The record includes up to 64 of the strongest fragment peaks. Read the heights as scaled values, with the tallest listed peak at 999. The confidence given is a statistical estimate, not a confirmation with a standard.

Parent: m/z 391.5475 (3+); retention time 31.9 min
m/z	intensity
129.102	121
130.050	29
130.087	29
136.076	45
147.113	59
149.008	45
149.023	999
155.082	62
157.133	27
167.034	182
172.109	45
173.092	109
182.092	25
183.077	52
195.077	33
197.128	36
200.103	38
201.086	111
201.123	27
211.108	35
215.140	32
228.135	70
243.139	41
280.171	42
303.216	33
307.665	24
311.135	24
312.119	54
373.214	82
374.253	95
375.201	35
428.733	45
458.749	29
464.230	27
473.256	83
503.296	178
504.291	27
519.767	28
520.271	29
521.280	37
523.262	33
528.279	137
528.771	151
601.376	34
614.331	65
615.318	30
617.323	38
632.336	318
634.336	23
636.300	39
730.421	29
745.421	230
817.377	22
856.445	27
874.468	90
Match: VQAELEEARK
Confidence: 0.99
Next best: n/a
Modified residues: none | Chemical formula: C49H85N15O18 | Calculated mass: 1171.6197 Da | Precursor mass error: +0.8 ppm | Explained intensity: 51% | Backbone bonds with an ion: 8 of 9 | Measured neutral mass: 1171.621 Da
Interpreted peaks:
| m/z | ion |
|---|---|
| 129.102 | y1-H2O |
| 130.087 | y1-NH3 |
| 147.113 | y1 |
| 172.109 | int. QA-CO |
| 173.092 | int. AE-CO |
| 183.077 | int. AE-H2O |
| 200.103 | int. QA |
| 201.086 | int. AE |
| 211.108 | b2-NH3 |
| 228.135 | b2 |
| 303.216 | y2 |
| 307.665 | y5-H2O++ |
| 373.214 | y6++ |
| 374.253 | y3 |
| 428.733 | y7-H2O++ |
| 473.256 | y8++ |
| 503.296 | y4 |
| 528.279 | y9-H2O++ |
| 528.771 | y9-NH3++ |
| 614.331 | y5-H2O |
| 615.318 | y5-NH3 |
| 632.336 | y5 |
| 745.421 | y6 |
| 856.445 | y7-H2O |
| 874.468 | y7 |

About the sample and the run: Organism of origin: Mus musculus. Digestion enzyme: trypsin. Spectra were acquired by HCD fragmentation; the instrument was Orbitrap Exploris 480.